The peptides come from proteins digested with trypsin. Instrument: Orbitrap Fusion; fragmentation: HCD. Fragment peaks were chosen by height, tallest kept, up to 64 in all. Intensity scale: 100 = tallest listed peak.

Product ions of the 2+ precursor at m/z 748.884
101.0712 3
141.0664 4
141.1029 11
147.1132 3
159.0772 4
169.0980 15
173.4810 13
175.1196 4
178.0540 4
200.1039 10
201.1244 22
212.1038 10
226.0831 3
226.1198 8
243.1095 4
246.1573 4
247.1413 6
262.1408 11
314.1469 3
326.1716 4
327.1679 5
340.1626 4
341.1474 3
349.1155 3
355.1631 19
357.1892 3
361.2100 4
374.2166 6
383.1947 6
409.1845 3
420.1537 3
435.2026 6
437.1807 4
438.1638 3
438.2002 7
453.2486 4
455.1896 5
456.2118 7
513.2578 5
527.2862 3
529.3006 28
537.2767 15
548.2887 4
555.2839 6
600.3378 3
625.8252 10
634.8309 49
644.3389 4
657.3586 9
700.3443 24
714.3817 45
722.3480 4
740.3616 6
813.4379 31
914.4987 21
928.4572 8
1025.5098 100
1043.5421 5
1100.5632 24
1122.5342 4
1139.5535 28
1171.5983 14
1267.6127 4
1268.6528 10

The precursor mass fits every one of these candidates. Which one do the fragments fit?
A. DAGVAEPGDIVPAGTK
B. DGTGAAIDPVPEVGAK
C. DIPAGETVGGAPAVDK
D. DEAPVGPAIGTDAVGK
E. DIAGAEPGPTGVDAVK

Answer: C
Matching b and y ions: 1 for A, 2 for B, 14 for C, 1 for D and 3 for E.

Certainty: 99%
Fragment annotation: {"147.1132": "y1+", "262.1408": "y2+", "361.2100": "y3+", "529.3006": "y5+", "600.3378": "y6+", "657.3586": "y7+", "714.3817": "y8+", "914.4987": "y10+", "1043.5421": "y11+", "1100.5632": "y12+", "1171.5983": "y13+", "1268.6528": "y14+", "634.8309": "y14++", "326.1716": "b3+", "625.8252": "y14-H2O++", "201.1244": "a2+", "141.1029": "int PA-CO", "169.0980": "int PA", "226.1198": "int PAG", "355.1631": "int PAGE", "383.1947": "int PAVD", "456.2118": "int PAGET", "555.2839": "int PAGETV"}
Probable co-eluting peptide: GTAQNPDIYYQAR/2 at m/z 748.86, with b2+ 159.0772, y1+ 175.1196, y2+ 246.1573, y3+ 374.2166, y4+ 537.2767, y5+ 700.3443, y7+ 928.4572, y8+ 1025.5098, y9+ 1139.5535, y10+ 1267.6127